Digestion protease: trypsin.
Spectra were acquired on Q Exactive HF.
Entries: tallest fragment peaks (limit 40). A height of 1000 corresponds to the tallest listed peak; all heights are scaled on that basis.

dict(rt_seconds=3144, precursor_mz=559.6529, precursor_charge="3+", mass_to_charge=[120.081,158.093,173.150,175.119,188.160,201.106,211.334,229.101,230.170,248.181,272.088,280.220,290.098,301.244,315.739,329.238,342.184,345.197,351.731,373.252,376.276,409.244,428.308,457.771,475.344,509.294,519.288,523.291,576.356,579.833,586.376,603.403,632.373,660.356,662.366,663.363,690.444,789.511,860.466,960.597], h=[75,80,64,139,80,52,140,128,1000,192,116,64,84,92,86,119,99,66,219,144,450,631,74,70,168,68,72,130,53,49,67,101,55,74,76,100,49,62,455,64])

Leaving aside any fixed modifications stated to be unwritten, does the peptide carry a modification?
Yes. Reportable: a TMT 6/10/11-plex tag on the N-terminus and a TMT 6/10/11-plex tag on K1.

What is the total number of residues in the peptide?
11 residues.

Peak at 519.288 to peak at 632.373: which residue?
That is a gap of 113.085, so it matches leucine or isoleucine (L/I) (residue mass 113.084).

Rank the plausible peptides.
(tmt)-K(tmt)DDPMLLSSGR - 99%

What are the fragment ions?
y1 175.119, y5 519.288, y6 632.373, y8 860.466, b2^2 351.731, b3^2 409.244, b4^2 457.771, b5^2 523.291, b6^2 579.833, y1-NH3 158.093, internal-PML 342.184, whole tag 230.170